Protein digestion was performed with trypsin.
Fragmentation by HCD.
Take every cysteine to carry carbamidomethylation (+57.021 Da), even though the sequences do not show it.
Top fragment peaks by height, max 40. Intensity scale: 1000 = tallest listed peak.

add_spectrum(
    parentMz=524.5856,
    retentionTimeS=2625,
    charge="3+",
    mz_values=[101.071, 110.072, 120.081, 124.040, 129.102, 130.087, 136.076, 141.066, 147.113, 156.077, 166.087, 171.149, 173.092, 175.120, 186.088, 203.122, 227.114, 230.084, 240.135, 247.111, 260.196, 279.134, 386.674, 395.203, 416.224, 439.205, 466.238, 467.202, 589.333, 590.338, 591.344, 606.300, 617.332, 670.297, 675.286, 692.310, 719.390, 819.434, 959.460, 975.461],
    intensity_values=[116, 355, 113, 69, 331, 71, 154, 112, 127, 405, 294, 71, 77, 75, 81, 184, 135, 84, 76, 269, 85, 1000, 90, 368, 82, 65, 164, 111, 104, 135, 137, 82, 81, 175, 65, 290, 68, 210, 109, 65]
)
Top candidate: ANSGHPGAPLGM(+15.99)APAAH (confidence 99%)
Molecular formula: C66H102N22O21S
Calculated mass: 1570.7311 Da
Precursor mass error: +2.5 ppm
Intensity explained: 38%
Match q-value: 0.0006
Neutral mass: 1570.735 Da
Annotated peaks:
  156.077 y1
  227.114 y2
  395.203 y4
  466.238 y5
  670.297 y7
  186.088 b2
  467.202 b5
  692.310 b8
  959.460 b11
  606.300 y7-64
  675.286 b8-17
  386.674 b9-17^2
  439.205 a5
  240.135 APA internal
  110.072 Imm-H